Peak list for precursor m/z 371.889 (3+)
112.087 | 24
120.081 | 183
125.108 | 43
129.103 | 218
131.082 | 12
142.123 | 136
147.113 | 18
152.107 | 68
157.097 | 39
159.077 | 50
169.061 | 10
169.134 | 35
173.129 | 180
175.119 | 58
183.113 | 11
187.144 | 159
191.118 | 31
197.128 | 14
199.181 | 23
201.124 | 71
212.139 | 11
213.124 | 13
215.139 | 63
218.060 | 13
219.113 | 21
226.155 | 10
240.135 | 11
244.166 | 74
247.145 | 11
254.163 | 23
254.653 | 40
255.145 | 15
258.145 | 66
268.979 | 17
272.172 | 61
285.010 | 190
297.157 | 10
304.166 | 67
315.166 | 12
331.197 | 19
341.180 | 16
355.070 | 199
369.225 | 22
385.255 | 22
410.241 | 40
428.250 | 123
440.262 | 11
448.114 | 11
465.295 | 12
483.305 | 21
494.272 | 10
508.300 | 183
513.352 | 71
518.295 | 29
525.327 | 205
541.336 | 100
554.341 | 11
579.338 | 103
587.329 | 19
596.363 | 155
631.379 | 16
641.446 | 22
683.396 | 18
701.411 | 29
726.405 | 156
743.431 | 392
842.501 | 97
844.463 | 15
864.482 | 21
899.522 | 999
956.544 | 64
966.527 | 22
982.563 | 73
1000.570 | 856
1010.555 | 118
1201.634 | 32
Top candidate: LTGVFAPRPR (99%)
Molecular formula: C51H84N16O12; Monoisotopic mass: 1112.6455 Da; Backbone bonds with an ion: 7 of 9; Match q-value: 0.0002; Protein: 40S ribosomal protein S4 (Tb11.02.1085, Q386F2); Protein positions: 20-29; Organism: Trypanosoma brucei
Ion assignments: 112.087 -> Imm-R-NH3, 120.081 -> Imm-F, 129.103 -> internal GV-CO, 131.082 -> internal TG-CO, 157.097 -> internal GV, 159.077 -> internal TG, 175.119 -> y1, 187.144 -> a2, 191.118 -> internal FA-CO, 197.128 -> b2-H2O, 215.139 -> b2, 219.113 -> internal FA, 240.135 -> internal TGV-H2O, 244.166 -> a3, 247.145 -> internal VF, 254.163 -> y2-H2O, 254.653 -> y4-NH3²⁺, 255.145 -> y2-NH3, 258.145 -> internal TGV, 272.172 -> y2, 304.166 -> internal GVF, 508.300 -> y4-NH3, 518.295 -> b5, 525.327 -> y4, 579.338 -> y5-NH3, 596.363 -> y5, 726.405 -> y6-NH3, 743.431 -> y6, 899.522 -> y8, 982.563 -> y9-H2O, 1000.570 -> y9

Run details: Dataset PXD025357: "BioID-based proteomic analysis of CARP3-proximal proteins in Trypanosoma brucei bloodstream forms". Source species: Trypanosoma brucei. Conditions of this sample: material: cells; time: bloodstream form. Digested with trypsin. What were the spectra measured on? Q Exactive. Fragment peaks have been charge-reduced to 1+ wherever their charge could be determined.